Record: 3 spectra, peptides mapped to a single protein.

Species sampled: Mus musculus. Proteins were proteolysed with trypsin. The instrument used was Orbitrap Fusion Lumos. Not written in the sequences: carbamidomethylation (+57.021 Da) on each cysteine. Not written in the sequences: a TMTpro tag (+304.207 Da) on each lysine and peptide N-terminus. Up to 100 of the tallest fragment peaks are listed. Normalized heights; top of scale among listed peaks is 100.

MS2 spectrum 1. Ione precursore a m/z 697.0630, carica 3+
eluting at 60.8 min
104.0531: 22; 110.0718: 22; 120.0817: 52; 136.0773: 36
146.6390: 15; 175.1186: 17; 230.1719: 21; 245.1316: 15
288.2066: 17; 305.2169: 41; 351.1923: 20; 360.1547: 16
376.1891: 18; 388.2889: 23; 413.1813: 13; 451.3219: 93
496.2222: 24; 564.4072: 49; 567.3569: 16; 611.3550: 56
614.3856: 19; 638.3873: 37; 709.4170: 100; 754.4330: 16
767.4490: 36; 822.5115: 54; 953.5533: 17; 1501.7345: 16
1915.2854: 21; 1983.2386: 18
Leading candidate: VYAALMIFDFYK - almost certain
Explained peaks: 451.32 [y1], 614.39 [y2], 567.36 [b2], 638.39 [b3], 709.42 [b4], 822.51 [b5], 953.55 [b6], 245.13 [internal LM], 376.19 [internal IFD], 104.05 [imm M], 120.08 [imm F], 136.08 [imm Y], 305.22 [cleaved tag]

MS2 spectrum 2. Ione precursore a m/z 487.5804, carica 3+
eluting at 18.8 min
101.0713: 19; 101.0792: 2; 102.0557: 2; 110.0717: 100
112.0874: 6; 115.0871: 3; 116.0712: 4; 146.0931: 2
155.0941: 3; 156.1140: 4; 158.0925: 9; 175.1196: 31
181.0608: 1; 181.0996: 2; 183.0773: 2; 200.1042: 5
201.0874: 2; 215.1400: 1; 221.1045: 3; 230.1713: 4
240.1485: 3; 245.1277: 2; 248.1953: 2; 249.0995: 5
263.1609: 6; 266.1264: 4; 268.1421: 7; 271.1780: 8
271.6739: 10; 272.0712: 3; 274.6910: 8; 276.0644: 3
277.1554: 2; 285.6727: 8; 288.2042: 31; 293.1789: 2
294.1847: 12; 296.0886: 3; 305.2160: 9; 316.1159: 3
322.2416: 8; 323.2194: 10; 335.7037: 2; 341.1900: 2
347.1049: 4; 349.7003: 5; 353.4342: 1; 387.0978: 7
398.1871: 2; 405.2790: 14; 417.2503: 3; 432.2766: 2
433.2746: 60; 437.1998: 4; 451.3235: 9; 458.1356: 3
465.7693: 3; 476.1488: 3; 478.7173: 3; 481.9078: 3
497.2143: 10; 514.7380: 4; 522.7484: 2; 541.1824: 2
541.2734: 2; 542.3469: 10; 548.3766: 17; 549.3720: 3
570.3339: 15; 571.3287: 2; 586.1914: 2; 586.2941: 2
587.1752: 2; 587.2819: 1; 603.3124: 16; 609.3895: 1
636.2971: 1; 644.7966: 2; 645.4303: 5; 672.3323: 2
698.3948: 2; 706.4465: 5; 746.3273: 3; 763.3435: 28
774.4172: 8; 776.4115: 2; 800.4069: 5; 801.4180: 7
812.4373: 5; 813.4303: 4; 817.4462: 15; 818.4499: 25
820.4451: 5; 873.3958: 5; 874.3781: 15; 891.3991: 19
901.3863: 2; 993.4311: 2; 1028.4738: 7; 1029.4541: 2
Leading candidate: QHQCDAELR - almost certain
Explained peaks: 175.12 [y1], 288.20 [y2], 417.25 [y3], 603.31 [y5], 763.34 [y6], 891.40 [y7], 514.74 [y8++], 433.27 [b1], 570.33 [b2], 285.67 [b2++], 698.39 [b3], 349.70 [b3++], 522.75 [b6++], 158.09 [y1-NH3], 271.18 [y2-NH3], 873.40 [y7-H2O], 874.38 [y7-NH3], 437.20 [y7-H2O++], 277.16 [b2-NH3++], 341.19 [b3-NH3++], 478.72 [b5-NH3++], 405.28 [a1], 481.91 [precursor-NH3+++], 183.08 [internal AE-H2O], 201.09 [internal AE], 266.13 [internal HQ], 276.06 [internal CD], 316.12 [internal DAE], 347.10 [internal CDA], 476.15 [internal CDAE], 541.18 [internal HQCD], 101.07 [imm Q], 102.06 [imm E], 110.07 [imm H], 112.09 [imm R-NH3], 305.22 [cleaved tag]

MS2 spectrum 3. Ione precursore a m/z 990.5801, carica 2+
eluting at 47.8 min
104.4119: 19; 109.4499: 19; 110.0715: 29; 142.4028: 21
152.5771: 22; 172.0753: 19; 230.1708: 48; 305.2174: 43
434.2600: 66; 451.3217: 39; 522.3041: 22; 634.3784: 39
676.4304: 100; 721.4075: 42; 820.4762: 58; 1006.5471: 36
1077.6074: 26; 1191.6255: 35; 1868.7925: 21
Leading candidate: EISSVWANLPQK - almost certain
Explained peaks: 451.32 [y1], 676.43 [y3], 434.26 [b1], 634.38 [b3], 721.41 [b4], 820.48 [b5], 1006.55 [b6], 1077.61 [b7], 1191.63 [b8], 305.22 [cleaved tag]

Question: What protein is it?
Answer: Voltage-dependent N-type calcium channel subunit alpha-1B (Cacna1b, O55017).